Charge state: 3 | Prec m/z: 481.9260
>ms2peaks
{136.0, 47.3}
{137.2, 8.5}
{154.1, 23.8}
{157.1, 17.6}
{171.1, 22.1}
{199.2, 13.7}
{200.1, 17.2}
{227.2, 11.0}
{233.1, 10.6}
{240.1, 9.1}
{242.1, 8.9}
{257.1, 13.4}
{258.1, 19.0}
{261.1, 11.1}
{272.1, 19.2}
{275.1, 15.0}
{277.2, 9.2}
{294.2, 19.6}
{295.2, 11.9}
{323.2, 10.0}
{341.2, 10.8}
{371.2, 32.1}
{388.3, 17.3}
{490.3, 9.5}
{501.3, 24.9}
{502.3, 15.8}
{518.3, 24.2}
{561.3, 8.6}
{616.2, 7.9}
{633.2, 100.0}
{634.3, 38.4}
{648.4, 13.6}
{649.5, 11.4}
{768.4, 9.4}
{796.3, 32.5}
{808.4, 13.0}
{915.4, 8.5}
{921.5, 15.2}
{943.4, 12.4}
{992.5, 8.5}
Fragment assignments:
275.1 → y2 +QK
388.3 → y3 +I
501.3 → y4 +L
648.4 → y5 +F
272.1 → b2 +RD
371.2 → b3 +V
518.3 → b4 +F
633.2 → b5 +D
796.3 → b6 +Y
943.4 → b7 +F
257.1 → y2-H2O
258.1 → y2-NH3
616.2 → b5-NH3
136.0 → immonium Y
634.3 → b5 isotope
Candidates: {"RDVFDYFLIQK": "near certain"}
Theoretical neutral mass: 1442.7558 Da
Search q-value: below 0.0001
Protein match: Geranylgeranyl reductase (Tery_3777, Q10Y50)
Observed mass: 1442.756 Da
Stretches of unproven order: R1-D2, Q10-K11

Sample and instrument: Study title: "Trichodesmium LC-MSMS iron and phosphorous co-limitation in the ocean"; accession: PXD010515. The sample was sourced from Trichodesmium erythraeum IMS101. Conditions of this sample: strain: IMS101. The enzyme used for digestion was trypsin. MS/MS acquired on Orbitrap Fusion. The fragment scans are low resolution (about ±0.5 m/z).